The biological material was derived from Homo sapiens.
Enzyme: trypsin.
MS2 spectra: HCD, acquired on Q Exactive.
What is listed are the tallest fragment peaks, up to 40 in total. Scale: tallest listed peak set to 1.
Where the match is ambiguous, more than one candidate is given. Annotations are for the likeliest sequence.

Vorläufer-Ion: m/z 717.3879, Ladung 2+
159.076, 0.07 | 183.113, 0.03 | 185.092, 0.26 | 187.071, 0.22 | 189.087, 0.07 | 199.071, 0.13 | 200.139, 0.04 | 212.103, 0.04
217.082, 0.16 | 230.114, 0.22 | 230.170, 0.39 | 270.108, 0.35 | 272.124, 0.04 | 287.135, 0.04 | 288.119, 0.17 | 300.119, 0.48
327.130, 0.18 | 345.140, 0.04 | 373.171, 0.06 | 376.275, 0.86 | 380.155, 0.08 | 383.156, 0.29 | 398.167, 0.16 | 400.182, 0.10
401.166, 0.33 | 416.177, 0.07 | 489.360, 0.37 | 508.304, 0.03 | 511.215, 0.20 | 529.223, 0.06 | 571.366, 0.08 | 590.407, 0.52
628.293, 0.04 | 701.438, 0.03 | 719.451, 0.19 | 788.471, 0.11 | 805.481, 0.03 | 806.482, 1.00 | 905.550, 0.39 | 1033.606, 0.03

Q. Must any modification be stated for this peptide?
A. Yes. Modification(s): acetylation on the N-terminus and a TMT 6/10/11-plex tag on K11.

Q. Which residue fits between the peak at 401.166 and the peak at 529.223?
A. A difference of 128.057 is observed; it matches glutamine (Q), residue mass 128.059.

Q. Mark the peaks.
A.
m/z 376.275: y1
m/z 489.360: y2
m/z 590.407: y3
m/z 719.451: y4
m/z 806.482: y5
m/z 905.550: y6
m/z 1033.606: y7
m/z 185.092: b2
m/z 300.119: b3
m/z 401.166: b4
m/z 529.223: b5
m/z 628.293: b6
m/z 701.438: y4-18
m/z 788.471: y5-18
m/z 508.304: y7-18^2
m/z 383.156: b4-18
m/z 511.215: b5-18
m/z 272.124: a3
m/z 373.171: a4
m/z 159.076: int. AD-28
m/z 187.071: int. AD
m/z 189.087: int. DT-28
m/z 199.071: int. DT-18
m/z 212.103: int. TQ-18
m/z 217.082: int. DT
m/z 230.114: int. TQ
m/z 270.108: int. ADT-18
m/z 288.119: int. ADT
m/z 327.130: int. DTQ-18
m/z 345.140: int. DTQ
m/z 416.177: int. ADTQ
m/z 230.170: cleaved tag

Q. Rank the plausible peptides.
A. [Acetyl]-AADTQVSETLK[TMT6plex]
Probability correct: 99%

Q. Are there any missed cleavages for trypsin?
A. No missed sites.

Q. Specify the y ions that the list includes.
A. y1, y2, y3, y4, y5, y6 and y7.